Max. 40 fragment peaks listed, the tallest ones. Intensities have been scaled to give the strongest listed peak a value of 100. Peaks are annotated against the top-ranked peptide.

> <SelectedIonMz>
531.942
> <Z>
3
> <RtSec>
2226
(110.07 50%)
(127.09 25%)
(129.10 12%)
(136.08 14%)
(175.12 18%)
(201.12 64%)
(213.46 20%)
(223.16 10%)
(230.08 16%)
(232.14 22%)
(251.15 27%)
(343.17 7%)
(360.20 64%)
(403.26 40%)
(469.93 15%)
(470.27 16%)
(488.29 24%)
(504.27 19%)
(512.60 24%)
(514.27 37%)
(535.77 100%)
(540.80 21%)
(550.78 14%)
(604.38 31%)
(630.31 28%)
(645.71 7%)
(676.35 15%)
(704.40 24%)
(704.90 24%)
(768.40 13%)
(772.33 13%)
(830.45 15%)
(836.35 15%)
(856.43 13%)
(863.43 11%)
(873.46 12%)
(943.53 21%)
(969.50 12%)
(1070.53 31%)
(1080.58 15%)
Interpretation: not identified
Measured neutral mass: 1592.804 Da

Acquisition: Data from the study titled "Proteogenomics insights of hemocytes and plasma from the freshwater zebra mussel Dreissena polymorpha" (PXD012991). Organism(s): Dreissena polymorpha. Cleaved with trypsin. Data were collected on Q Exactive.